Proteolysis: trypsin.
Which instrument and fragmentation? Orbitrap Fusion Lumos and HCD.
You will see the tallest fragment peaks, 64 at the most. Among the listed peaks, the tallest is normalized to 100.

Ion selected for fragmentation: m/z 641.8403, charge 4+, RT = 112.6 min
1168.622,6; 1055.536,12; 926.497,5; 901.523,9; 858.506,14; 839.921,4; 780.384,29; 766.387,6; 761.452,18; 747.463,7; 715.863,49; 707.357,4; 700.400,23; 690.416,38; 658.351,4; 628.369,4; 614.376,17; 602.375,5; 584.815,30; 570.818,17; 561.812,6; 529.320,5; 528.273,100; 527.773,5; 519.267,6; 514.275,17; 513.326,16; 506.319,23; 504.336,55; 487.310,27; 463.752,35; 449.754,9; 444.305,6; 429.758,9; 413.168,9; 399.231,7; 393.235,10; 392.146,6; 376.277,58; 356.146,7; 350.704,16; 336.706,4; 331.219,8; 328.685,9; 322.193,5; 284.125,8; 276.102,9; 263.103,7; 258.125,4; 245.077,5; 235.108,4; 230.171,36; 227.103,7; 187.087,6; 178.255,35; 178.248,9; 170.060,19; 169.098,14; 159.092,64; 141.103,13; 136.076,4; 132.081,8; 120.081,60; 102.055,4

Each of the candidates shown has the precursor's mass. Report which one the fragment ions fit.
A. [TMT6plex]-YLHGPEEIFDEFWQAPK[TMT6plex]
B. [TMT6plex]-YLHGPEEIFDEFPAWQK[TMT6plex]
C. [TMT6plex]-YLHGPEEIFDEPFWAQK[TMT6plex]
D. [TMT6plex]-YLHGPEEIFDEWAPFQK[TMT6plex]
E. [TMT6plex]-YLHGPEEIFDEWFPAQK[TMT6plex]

[TMT6plex]-YLHGPEEIFDEFPAWQK[TMT6plex] (B).

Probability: 0.99
Peak assignments: 528.273 is b7++, 159.092 is W immonium, 120.081 is F immonium, 376.277 is y1+, 504.336 is y2+, 715.863 is b10++, 690.416 is y3+, 230.171 is whole tag, 463.752 is b6++, 584.815 is b8++, 780.384 is b11++, 487.310 is y2-NH3+, 700.400 is b4+, 506.319 is b2+, 761.452 is y4+, 350.704 is b4++, 169.098 is int. PA, 858.506 is y5+, 141.103 is int. PA-CO, 1055.536 is b7+, 393.235 is b1+, 413.168 is int. GPEE, 429.758 is y5++, 284.125 is int. GPE, 227.103 is int. PE, 263.103 is int. FD, 356.146 is int. PEE, 399.231 is b5++, 519.267 is b7-H2O++, 1168.622 is b8+, 392.146 is int. FDE, 926.497 is b6+, 245.077 is int. DE, 322.193 is b3++, 235.108 is int. FD-CO, 102.055 is E immonium, 258.125 is int. AW, 136.076 is Y immonium, 658.351 is b9++